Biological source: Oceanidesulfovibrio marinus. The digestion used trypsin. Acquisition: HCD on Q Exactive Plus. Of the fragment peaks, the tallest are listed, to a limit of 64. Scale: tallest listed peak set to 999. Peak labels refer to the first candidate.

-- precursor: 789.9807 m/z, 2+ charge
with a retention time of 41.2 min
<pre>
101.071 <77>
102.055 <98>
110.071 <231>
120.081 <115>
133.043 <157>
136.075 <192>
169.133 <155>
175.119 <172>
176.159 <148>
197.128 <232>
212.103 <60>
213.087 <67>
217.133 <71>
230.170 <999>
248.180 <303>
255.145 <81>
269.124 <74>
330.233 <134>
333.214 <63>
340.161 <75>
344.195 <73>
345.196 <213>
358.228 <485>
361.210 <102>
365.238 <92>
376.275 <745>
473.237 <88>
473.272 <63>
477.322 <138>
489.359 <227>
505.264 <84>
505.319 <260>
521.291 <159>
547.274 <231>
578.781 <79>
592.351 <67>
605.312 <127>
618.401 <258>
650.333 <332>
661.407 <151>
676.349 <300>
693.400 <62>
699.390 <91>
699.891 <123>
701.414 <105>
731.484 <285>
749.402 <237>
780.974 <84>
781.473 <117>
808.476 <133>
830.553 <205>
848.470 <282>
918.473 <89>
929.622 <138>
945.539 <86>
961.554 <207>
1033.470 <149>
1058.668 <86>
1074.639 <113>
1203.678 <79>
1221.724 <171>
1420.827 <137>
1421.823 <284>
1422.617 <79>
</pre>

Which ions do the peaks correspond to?
y1	376.275
y2	505.319
y3	618.401
y4	731.484
y5	830.553
y6	929.622
y7	1058.668
y8	1221.724
b1	358.228
b2	521.291
b3	650.333
b4	749.402
b5	848.470
b6	961.554
b7	1074.639
b8	1203.678
a1	330.233
precursor-H2O++	780.974
immonium Q	101.071
immonium E	102.055
immonium Y	136.075
cleaved tag	230.170
precursor-H2O++ 13C	781.473

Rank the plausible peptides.
[TMT6plex]-QYEVVIIEK[TMT6plex] 99%